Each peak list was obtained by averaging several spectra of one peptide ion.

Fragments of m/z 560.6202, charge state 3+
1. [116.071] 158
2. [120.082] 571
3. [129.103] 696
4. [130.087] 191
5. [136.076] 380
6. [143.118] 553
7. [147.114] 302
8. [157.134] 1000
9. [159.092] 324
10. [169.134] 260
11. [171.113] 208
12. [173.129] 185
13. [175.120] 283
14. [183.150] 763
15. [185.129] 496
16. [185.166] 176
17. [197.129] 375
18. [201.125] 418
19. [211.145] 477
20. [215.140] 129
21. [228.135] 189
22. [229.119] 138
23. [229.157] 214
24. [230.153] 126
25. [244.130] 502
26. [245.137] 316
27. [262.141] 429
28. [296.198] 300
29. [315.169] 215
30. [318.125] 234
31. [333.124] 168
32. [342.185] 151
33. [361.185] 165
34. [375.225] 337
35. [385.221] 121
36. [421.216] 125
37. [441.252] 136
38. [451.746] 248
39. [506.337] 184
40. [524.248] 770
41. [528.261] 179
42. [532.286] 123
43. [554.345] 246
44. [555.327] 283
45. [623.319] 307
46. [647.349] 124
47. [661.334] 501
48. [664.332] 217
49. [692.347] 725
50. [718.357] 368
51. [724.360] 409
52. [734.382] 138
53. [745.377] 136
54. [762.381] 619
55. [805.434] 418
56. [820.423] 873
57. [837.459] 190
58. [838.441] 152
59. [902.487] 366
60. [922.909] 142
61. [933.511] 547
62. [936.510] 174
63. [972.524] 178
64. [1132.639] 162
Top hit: DIRFETPLM[Oxidation]WIDK, low; else DIRFETP[Oxidation]LMWIDK, low; else DIRFETPLMW[Oxidation]IDK, very low
From protein: 7-cyano-7-deazaguanine synthase (queC, P77756) | Location: 153-165
Interpreted peaks for the leading candidate: y1-H2O 129.10, b6 762.38, immonium F 120.08, y2-H2O 244.13, b5 661.33, y2 262.14, a2 201.13, y3 375.23, immonium W 159.09, y1 147.11, y1-NH3 130.09, b8 972.52, b2 229.12, a6 734.38, b7-H2O++ 421.22, b4 532.29, b3 385.22

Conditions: The analysed material came from Escherichia coli. Spectra were acquired by HCD fragmentation.